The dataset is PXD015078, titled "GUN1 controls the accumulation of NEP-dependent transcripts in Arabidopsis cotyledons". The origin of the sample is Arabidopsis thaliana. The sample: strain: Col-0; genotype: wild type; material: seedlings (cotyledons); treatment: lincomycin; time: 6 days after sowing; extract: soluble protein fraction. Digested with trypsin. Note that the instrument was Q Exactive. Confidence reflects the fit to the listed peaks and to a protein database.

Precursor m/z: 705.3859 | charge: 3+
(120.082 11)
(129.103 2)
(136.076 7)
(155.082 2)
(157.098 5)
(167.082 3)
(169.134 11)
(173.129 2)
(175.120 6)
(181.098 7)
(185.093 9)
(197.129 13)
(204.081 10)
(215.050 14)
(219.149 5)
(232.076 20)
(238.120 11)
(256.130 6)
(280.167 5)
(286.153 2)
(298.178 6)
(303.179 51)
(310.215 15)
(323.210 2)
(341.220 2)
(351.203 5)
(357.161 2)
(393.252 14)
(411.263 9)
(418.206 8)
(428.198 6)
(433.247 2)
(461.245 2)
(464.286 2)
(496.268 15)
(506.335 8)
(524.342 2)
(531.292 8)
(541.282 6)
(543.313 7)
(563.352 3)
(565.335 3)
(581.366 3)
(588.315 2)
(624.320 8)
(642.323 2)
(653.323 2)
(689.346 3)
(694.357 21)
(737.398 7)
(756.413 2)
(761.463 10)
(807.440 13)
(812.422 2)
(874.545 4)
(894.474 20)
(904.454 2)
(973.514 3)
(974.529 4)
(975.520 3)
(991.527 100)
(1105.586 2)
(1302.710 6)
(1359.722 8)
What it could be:
- AC(+57.02)PVLTIGPTIPSIYLDQR | confident
Calculated mass: 2113.1242 Da
Backbone bonds with an ion: 14 of 18
Residues the ladder does not order: A1-C2, P3-V4, P9-I11
Explained peaks: y8 (991.53), y2 (303.18), y5 (694.36), y7 (894.47), b2 (232.08), int PVL (310.22), y8²⁺ (496.27), y6 (807.44), int PV (197.13), int GPT-H2O (238.12), int PV-CO (169.13), a2 (204.08), int PVLT (411.26), int PS (185.09), y4 (531.29), b6-H2O (624.32), y12 (1359.72), y3 (418.21), b7-H2O (737.40), imm(Y) (136.08), y1 (175.12), b5 (541.28), int GPT (256.13), b4 (428.20), y11 (1302.71), int IPS (298.18), int PS-CO (157.10), int IPS-H2O (280.17), int PVLTIG (581.37), y8-H2O (973.51), int PS-H2O (167.08), int C(+57.02)PV (357.16), y2-NH3 (286.15), b6 (642.32), int PSIY (461.25), int GP (155.08)